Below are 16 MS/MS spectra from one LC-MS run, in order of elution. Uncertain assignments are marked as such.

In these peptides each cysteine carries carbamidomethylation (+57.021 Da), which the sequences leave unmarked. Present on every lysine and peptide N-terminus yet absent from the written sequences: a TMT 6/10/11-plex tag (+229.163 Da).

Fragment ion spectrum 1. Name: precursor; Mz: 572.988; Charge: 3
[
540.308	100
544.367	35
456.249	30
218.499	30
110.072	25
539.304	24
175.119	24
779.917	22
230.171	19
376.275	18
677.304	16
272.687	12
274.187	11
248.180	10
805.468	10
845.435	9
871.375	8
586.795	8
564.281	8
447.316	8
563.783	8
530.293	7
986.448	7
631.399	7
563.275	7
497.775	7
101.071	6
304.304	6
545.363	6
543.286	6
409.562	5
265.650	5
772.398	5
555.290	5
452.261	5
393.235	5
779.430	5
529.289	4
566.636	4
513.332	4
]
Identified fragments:
376.275 → y1 +K
447.316 → y2 +A
544.367 → y3 +P
272.687 → y3++
631.399 → y4 +S
805.468 → y6 +SS
456.249 → b6++
543.286 → b8++ +SS
586.795 → b9++ +S
779.430 → b5-NH3
101.071 → imm. Q
230.171 → tag ion
First choice: RPGQQDSSSPAK at M+1
Probability correct: 0.80
Measured neutral mass: 1715.942 Da (M+1 peak)

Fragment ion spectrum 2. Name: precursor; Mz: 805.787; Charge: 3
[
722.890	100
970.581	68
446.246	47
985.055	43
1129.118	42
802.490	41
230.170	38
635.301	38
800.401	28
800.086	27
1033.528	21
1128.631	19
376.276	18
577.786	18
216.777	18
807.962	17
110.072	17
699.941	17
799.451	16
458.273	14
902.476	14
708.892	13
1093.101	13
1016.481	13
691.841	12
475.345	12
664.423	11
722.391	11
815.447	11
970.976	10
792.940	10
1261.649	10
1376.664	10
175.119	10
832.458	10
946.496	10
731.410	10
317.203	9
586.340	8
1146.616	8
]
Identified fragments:
376.276 → y1 +K
475.345 → y2 +V
802.490 → y5 +PTE
970.581 → y7 +PA
664.423 → y8++ +K
699.941 → y9++ +A
985.055 → y14++
317.203 → b1 +S
446.246 → b2 +E
800.401 → b5 +PQE
1016.481 → b7 +SE
722.890 → b9++ +AK
799.451 → precursor-H2O+++
230.170 → tag ion
First choice: SEPQESEAKPAPTEVK at M+1
Probability correct: 0.99
Species: Rattus norvegicus | Measured neutral mass: 2414.339 Da (M+1 peak)

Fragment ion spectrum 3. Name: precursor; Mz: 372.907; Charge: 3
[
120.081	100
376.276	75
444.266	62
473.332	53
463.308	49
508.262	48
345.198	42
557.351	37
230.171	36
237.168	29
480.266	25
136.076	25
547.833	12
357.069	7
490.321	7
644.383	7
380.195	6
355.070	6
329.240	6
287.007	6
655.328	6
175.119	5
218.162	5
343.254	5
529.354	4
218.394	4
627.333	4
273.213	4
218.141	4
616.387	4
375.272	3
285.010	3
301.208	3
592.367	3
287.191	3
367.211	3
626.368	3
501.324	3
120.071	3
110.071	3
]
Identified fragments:
175.119 → y1 +R
345.198 → b1 +D
557.351 → b3 +LV
644.383 → b4 +S
626.368 → b4-H2O
529.354 → a3
616.387 → a4
230.171 → tag ion
First choice: DLVSLLAR at M+1
Probability correct: 0.25
Measured neutral mass: 1115.699 Da (M+1 peak)

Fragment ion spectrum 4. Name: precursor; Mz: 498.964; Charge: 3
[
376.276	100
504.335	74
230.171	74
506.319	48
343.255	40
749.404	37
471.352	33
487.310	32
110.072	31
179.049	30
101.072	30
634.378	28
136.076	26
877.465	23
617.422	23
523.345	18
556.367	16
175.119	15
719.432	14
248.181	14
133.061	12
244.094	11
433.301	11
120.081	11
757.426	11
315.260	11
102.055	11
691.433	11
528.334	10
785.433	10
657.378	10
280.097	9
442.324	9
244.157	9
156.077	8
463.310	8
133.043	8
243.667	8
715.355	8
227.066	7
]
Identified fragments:
376.276 → y1 +K
504.335 → y2 +Q
617.422 → y3 +L
343.255 → b1 +L
506.319 → b2 +Y
634.378 → b3 +Q
749.404 → b4 +D
877.465 → b5 +Q
487.310 → y2-NH3
244.157 → y2-NH3++
315.260 → a1
244.094 → QD internal
101.072 → imm. Q
136.076 → imm. Y
230.171 → tag ion
First choice: LYQDQLQK at M+1
Probability correct: 0.99
Species: Rattus norvegicus | Measured neutral mass: 1493.870 Da (M+1 peak)

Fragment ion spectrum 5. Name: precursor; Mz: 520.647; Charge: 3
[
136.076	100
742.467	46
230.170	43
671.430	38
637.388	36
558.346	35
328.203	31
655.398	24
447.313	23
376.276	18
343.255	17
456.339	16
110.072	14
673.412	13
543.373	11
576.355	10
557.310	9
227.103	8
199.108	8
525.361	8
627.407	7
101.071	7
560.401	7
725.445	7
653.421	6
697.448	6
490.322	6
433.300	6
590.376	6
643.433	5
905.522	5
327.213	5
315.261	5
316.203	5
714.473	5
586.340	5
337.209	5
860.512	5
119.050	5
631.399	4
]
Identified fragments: no assignments
First choice: no peptide assigned
Measured neutral mass: 1558.919 Da

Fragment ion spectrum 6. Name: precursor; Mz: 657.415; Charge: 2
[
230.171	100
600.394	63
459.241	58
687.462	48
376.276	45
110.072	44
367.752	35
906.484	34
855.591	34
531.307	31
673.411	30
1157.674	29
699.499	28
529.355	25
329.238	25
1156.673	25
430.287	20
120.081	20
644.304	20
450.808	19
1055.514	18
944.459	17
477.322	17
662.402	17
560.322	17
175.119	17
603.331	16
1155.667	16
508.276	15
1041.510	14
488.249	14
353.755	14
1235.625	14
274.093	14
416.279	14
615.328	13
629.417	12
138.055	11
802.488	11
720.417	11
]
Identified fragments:
376.276 → y1 +K
699.499 → y4 +PIL
855.591 → y6 +GV
459.241 → b2 +NN[Deamidated]
615.328 → b4 +GV
230.171 → tag ion
First choice: NN[Deamidated]GVPILK
Probability correct: 0.35
Measured neutral mass: 1312.815 Da

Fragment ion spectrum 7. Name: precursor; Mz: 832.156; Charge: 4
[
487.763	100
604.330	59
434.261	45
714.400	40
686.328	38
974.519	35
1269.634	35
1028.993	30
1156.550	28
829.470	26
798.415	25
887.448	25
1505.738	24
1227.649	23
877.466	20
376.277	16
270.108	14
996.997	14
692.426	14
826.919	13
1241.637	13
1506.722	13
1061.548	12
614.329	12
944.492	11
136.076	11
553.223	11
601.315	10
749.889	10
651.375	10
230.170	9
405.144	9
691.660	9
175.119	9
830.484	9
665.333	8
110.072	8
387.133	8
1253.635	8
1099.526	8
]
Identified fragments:
175.119 → y1 +R
829.470 → y7
944.492 → y8 +D
1227.649 → y11 +PSV
614.329 → y11++
749.889 → y14++ +P[Oxidation]GT
798.415 → y15++ +P
826.919 → y16++ +G
1028.993 → y20++
686.328 → y20+++
434.261 → b2 +GF
604.330 → b4 +P[Oxidation]G
887.448 → b7 +P[Oxidation]P[Oxidation]G
1099.526 → b9 +PD
1156.550 → b10 +G
1269.634 → b11 +L
996.997 → y20-CH4SO++
1241.637 → a11
270.108 → GPD internal
405.144 → P[Oxidation]GSM[Oxidation] internal
553.223 → P[Oxidation]P[Oxidation]GPDG internal
110.072 → imm. H
230.170 → tag ion
First choice: GFP[Oxidation]GP[Oxidation]P[Oxidation]GPDGLP[Oxidation]GSM[Oxidation]GPP[Oxidation]GTPSVDHGFLVTR
Probability correct: 0.40
Measured neutral mass: 3324.595 Da

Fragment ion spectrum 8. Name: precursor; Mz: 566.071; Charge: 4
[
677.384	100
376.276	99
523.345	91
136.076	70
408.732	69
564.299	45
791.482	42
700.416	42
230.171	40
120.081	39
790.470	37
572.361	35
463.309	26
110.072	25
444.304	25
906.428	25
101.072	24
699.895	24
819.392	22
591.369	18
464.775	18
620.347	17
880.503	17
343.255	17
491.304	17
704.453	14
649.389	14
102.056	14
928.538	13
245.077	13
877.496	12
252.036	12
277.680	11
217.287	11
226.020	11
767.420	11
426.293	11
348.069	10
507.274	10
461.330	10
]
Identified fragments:
376.276 → y1 +K
463.309 → y2 +S
591.369 → y3 +Q
704.453 → y4 +L
791.482 → y5 +S
928.538 → y6 +H
464.775 → y6++
699.895 → y10++
343.255 → b1 +L
444.304 → b2 +T
572.361 → b3 +Q
700.416 → b4 +Q
426.293 → b2-H2O
245.077 → N[Deamidated]E internal
101.072 → imm. Q
102.056 → imm. E
110.072 → imm. H
136.076 → imm. Y
230.171 → tag ion
First choice: LTQQYN[Deamidated]ELLHSLQSK
Probability correct: 0.90
Measured neutral mass: 2260.255 Da

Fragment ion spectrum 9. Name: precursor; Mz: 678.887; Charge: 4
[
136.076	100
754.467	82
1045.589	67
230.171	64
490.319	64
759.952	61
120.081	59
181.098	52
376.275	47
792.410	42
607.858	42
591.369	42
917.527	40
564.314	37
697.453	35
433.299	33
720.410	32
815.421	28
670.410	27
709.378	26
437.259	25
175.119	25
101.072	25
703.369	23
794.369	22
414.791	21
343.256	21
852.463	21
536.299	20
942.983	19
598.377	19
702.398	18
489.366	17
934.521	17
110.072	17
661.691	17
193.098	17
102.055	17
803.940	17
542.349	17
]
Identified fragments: no assignments
First choice: not identified
Measured neutral mass: 2711.519 Da

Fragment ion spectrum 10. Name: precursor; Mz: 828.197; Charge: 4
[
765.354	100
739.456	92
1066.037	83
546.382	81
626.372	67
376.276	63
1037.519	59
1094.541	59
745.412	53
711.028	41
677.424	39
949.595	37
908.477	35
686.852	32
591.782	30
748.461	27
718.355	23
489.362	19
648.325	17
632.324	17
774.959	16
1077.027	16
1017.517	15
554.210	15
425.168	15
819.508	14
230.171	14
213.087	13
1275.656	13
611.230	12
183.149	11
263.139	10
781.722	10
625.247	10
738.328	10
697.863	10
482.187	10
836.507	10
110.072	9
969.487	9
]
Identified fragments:
376.276 → y1 +K
1017.517 → y13++
1066.037 → y14++ +P
711.028 → y14+++
626.372 → b4
739.456 → b5 +I
836.507 → b6 +P
949.595 → b7 +I
230.171 → tag ion
First choice: APLDIPIP[Oxidation]DPPPKDDEMETEQEK at M+2
Probability correct: 0.50
Other contenders: APLDIPIPDPPPKDDEM[Oxidation]ETEQEK at M+2 - 0.05
Measured neutral mass: 3308.759 Da (M+2 peak)

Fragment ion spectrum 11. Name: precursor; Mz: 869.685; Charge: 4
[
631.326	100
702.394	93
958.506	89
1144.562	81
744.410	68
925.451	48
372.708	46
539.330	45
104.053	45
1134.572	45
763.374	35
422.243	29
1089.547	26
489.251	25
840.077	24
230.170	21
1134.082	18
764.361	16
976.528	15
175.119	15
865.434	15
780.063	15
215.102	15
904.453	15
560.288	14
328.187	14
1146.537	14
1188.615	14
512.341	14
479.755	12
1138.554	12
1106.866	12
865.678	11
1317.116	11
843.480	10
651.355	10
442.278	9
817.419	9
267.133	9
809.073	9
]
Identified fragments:
175.119 → y1 +R
442.278 → y4 +PLG
539.330 → y5 +P
702.394 → y6 +Y
817.419 → y7 +D
904.453 → y8 +S
1138.554 → y10 +SF
1144.562 → y18++
763.374 → y18+++
840.077 → y20+++ +MV
1317.116 → y21++ +D
489.251 → b3 +SGD
560.288 → b4 +A
631.326 → b5 +A
744.410 → b6 +I
843.480 → b7 +V
958.506 → b8 +D
1089.547 → b9 +M
1188.615 → b10 +V
865.434 → precursor-NH3++++
215.102 → VD internal
328.187 → IVD internal
512.341 → PGK internal
104.053 → imm. M
230.170 → tag ion
865.678 → precursor-NH3++++ iso1
First choice: SGDAAIVDMVPGKPMCVESFSDYPPLGR plus a sodium ion in place of a proton (+21.982 Da), site not determined
Probability correct: 0.90
Measured neutral mass: 3474.711 Da

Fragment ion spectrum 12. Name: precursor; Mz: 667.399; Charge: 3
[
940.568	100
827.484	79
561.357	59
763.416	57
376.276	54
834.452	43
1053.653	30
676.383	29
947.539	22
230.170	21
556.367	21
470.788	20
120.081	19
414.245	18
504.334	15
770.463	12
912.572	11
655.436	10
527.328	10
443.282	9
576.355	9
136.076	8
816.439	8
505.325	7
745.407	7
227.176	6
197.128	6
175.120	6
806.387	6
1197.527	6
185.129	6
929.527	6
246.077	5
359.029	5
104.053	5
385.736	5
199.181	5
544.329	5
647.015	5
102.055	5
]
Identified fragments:
376.276 → y1 +K
504.334 → y2 +Q
561.357 → y3 +G
676.383 → y4 +D
763.416 → y5 +S
834.452 → y6 +A
947.539 → y7 +L
443.282 → b2 +NV
556.367 → b3 +I
655.436 → b4 +V
770.463 → b5 +N[Deamidated]
827.484 → b6 +G
940.568 → b7 +L
1053.653 → b8 +I
544.329 → y3-NH3
745.407 → y5-H2O
816.439 → y6-H2O
929.527 → y7-H2O
912.572 → a7
185.129 → LA internal
199.181 → LI-CO internal
227.176 → LI internal
230.170 → tag ion
First choice: NVIVN[Deamidated]GLILASDGQK
Probability correct: 0.99
Species: Rattus norvegicus | Measured neutral mass: 1999.175 Da

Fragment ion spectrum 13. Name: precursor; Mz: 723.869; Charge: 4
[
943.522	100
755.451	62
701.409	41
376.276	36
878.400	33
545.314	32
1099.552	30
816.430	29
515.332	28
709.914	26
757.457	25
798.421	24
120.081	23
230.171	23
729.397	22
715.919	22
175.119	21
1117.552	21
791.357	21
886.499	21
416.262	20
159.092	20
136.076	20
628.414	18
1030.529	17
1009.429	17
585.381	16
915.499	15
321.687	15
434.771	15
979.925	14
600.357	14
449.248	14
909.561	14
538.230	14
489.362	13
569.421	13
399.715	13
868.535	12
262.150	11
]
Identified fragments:
175.119 → y1 +R
878.400 → y7
545.314 → b3 +DTV
755.451 → b5 +PL
868.535 → b6 +L
120.081 → imm. F
159.092 → imm. W
230.171 → tag ion
First choice: DTVPLLAGGASGQLGNW[Oxidation]MSPDEFQR at M+1
Probability correct: 0.50
Other contenders: DTVPLLAGGASGQLGNWM[Oxidation]SPDEFQR at M+1 - 0.35
Measured neutral mass: 2891.447 Da (M+1 peak)

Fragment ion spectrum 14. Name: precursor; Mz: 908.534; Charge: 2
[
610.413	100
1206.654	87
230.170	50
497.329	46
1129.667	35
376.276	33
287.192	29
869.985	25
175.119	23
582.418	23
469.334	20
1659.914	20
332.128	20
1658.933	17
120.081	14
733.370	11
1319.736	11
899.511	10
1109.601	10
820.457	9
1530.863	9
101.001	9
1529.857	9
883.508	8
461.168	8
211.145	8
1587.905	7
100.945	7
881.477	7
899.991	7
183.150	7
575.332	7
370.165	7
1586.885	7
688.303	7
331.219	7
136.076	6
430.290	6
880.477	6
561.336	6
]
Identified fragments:
175.119 → y1 +R
883.508 → y7
1109.601 → y9 +PE
1206.654 → y10 +P
1319.736 → y11 +L
287.192 → b1 +G
497.329 → b3 +PI
610.413 → b4 +L
469.334 → a3
582.418 → a4
183.150 → PI-CO internal
211.145 → PI internal
120.081 → imm. F
136.076 → imm. Y
230.170 → tag ion
First choice: GPILPPESFVVLYR
Probability correct: 0.90
Species: Rattus norvegicus | Measured neutral mass: 1815.053 Da

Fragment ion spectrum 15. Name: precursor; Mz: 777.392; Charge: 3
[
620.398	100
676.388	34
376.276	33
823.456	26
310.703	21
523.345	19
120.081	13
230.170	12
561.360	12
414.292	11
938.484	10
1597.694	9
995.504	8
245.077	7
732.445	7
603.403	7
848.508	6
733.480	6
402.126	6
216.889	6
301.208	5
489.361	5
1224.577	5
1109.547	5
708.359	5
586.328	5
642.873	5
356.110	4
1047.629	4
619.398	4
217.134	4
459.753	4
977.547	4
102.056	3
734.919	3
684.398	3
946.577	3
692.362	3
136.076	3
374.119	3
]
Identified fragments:
376.276 → y1 +K
523.345 → y2 +F
620.398 → y3 +P
310.703 → y3++
733.480 → y4 +L
848.508 → y5 +D
977.547 → y6 +E
301.208 → b1 +A
414.292 → b2 +L
561.360 → b3 +F
676.388 → b4 +D
823.456 → b5 +F
938.484 → b6 +N[Deamidated]
995.504 → b7 +G
1109.547 → b8 +N
1224.577 → b9 +D
1597.694 → b12 +EED
245.077 → DE internal
356.110 → DEE-H2O internal
374.119 → DEE internal
402.126 → N[Deamidated]GND internal
102.056 → imm. E
120.081 → imm. F
230.170 → tag ion
First choice: ALFDFN[Deamidated]GNDEEDLPFK
Probability correct: 0.99
Species: Rattus norvegicus | Measured neutral mass: 2329.154 Da

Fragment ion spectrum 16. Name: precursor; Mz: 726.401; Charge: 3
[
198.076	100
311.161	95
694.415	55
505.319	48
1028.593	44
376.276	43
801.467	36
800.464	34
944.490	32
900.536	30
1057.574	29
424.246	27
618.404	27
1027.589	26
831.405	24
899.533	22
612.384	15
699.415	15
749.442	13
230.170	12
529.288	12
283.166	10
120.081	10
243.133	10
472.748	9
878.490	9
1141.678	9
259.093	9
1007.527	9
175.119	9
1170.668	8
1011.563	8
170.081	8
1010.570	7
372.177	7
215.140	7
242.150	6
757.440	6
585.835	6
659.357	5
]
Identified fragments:
376.276 → y1 +K
505.319 → y2 +E
618.404 → y3 +I
749.442 → y4 +M
878.490 → y5 +E
1007.527 → y6 +E
659.357 → b4
831.405 → b6 +GD
944.490 → b7 +I
1057.574 → b8 +L
1170.668 → b9 +I
372.177 → IEE internal
230.170 → tag ion
First choice: VSQN[Deamidated]GDILIEEMIEK
Probability correct: 0.95
Species: Rattus norvegicus | Measured neutral mass: 2176.181 Da

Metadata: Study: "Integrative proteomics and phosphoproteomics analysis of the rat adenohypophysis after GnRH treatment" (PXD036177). Organism of origin: Rattus norvegicus. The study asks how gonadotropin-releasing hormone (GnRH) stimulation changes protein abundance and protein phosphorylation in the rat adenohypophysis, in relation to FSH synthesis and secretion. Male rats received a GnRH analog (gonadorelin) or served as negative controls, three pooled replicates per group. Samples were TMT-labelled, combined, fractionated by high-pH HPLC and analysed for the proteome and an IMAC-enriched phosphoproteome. Recorded for this sample: material: adenohypophysis; multiplexed conditions: negative control and GnRH (gonadorelin) treated. The protein sample was treated with trypsin for digestion. Setup: Q Exactive HF, HCD.